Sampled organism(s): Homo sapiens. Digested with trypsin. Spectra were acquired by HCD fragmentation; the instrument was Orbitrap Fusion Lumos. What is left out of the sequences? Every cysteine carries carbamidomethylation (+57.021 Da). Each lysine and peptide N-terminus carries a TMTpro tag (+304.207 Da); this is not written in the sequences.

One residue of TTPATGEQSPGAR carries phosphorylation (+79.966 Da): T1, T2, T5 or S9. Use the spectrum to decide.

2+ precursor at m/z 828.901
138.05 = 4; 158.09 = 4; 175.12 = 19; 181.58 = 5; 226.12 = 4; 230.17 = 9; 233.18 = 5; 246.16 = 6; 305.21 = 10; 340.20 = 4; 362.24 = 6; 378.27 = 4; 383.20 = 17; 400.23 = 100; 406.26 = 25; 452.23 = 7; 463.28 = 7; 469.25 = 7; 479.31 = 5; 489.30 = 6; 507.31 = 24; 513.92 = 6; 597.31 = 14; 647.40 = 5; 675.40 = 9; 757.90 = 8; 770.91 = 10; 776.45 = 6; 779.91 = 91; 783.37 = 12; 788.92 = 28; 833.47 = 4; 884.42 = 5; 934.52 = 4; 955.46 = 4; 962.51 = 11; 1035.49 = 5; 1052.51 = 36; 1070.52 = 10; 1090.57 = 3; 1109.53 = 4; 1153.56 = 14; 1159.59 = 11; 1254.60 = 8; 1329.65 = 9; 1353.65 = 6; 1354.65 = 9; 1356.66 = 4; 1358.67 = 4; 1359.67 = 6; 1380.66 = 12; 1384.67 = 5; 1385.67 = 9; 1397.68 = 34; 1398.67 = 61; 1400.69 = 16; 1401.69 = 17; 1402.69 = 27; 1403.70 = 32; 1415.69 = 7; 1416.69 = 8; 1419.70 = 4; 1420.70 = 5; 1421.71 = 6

TTPATGEQS[+79.9663]PGAR, modified at S9. Evidence: b(5) at 776.45, b(6) at 833.47 and b(7) at 962.51. Fits S9. Does not fit T5. The signal assigned to b(2) at 507.31, b(4) at 675.40 and b(7) at 962.51 is compatible with S9 and not with T2. Looking at b(1) at 406.26, b(2) at 507.31 and b(7) at 962.51, the match is with S9, not with T1.

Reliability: firm, 99%
Peak assignments:
158.09,y(1)-NH3
175.12,y(1)
226.12,internal PGA
246.16,y(2)
305.21,cleaved tag
378.27,a(1)
383.20,y(4)-NH3
400.23,y(4)
406.26,b(1)
469.25,y(5)-H3PO4
479.31,a(2)
489.30,b(2)-H2O
507.31,b(2)
597.31,y(6)-H3PO4
647.40,a(4)
675.40,b(4)
776.45,b(5)
779.91,precursor-H3PO4²⁺
783.37,y(8)-H3PO4
833.47,b(6)
884.42,y(9)-H3PO4
934.52,a(7)
955.46,y(10)-H3PO4
962.51,b(7)
1052.51,y(11)-H3PO4
1090.57,b(8)
1153.56,y(12)-H3PO4
1159.59,b(9)-H3PO4